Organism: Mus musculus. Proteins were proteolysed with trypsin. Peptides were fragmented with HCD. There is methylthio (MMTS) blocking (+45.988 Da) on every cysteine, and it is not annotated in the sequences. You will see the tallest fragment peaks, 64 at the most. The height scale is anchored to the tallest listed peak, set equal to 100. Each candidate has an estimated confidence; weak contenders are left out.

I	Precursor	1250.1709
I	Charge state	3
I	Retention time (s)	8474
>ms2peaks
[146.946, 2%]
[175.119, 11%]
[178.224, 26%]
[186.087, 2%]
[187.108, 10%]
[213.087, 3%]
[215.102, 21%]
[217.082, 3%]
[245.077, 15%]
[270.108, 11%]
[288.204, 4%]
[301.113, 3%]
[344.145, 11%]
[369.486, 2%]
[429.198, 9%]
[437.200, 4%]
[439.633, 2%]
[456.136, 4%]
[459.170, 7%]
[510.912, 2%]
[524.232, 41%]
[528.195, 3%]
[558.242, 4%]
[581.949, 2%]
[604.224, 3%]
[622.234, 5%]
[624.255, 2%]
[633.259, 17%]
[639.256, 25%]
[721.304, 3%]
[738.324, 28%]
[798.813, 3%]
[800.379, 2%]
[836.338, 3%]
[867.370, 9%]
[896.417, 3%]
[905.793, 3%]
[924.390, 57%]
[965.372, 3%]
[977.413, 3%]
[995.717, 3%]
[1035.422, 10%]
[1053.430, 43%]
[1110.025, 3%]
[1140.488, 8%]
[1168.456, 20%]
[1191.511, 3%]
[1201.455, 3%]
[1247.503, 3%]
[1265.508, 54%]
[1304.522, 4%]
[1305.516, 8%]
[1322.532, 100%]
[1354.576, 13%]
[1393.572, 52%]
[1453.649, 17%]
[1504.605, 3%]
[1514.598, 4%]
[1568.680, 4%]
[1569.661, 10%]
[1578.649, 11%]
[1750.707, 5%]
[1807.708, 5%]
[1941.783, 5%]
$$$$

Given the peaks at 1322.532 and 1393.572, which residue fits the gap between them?
gap=71.040; residue=alanine (A); residue mass=71.037

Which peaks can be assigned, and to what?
{"y1": 175.12, "internal-GQ": 186.09, "a2": 187.11, "internal-PD": 213.09, "b2": 215.10, "internal-DE-CO": 217.08, "internal-DE": 245.08, "internal-GPD": 270.11, "y2": 288.20, "internal-DGQ": 301.11, "internal-VDE": 344.15, "b4": 429.20, "y3": 437.20, "internal-DVDE": 459.17, "y4": 524.23, "internal-PDEGE": 528.20, "b5": 558.24, "y5-NH3": 622.23, "y11-H2O++": 624.26, "y11++": 633.26, "y5": 639.26, "b6": 721.30, "y6": 738.32, "b7": 836.34, "y7": 867.37, "y8": 924.39, "b8": 965.37, "y9-H2O": 1035.42, "y9": 1053.43, "y10": 1168.46, "y11-H2O": 1247.50, "y11": 1265.51, "y12-H2O": 1304.52, "y12-NH3": 1305.52, "y12": 1322.53, "b11": 1354.58, "y13": 1393.57, "b12": 1453.65, "y14-NH3": 1504.61, "y28++": 1514.60, "b13": 1568.68, "y15": 1578.65, "y17": 1750.71, "y18": 1807.71, "b16": 1941.78}

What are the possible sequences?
{"VDVDEYDENKFVDEEDGGDGQAGPDEGEVDSCLR": "99%"}

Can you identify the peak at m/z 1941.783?
Ion: b16. m/z: 1941.783. Corresponds to the first 16 residues (VDVDEYDENKFVDEED), charge 1+.

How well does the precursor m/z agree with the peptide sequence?
We calculate m/z 1250.1722, so the error is -1.1 ppm.

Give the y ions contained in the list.
y1, y2, y3, y4, y5, y6, y7, y8, y9, y10, y11, y12, y13, y15, y17, y18 and y28.

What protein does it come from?
Actin-related protein 2/3 complex subunit 5 (Arpc5, Q9CPW4), residues 14 to 47.